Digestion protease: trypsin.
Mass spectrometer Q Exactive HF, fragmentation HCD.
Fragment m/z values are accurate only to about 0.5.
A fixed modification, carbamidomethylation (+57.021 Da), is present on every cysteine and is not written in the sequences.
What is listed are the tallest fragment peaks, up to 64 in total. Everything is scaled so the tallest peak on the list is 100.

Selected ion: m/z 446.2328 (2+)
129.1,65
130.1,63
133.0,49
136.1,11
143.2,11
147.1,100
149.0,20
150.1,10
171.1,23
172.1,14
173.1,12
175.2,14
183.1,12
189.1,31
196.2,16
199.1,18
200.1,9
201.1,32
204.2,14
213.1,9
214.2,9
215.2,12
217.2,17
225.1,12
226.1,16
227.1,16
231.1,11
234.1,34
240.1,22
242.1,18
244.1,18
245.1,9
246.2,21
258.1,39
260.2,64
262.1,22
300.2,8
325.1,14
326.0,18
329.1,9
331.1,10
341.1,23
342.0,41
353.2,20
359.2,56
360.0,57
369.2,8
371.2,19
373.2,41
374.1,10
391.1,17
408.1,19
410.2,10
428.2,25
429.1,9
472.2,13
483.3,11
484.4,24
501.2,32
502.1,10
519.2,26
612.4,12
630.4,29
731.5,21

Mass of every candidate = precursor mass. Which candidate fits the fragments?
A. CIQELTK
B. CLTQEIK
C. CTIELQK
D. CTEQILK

Answer: D
Matching b and y ions: 2 for A, 3 for B, 4 for C and 9 for D.

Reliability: almost certain, 99%
Annotation:
- 147.1: y1
- 260.2: y2
- 373.2: y3
- 501.2: y4
- 630.4: y5
- 731.5: y6
- 262.1: b2
- 391.1: b3
- 519.2: b4
- 129.1: y1-H2O
- 484.4: y4-NH3
- 612.4: y5-H2O
- 244.1: b2-H2O
- 133.0: a1
- 234.1: a2
- 374.1: y3 iso1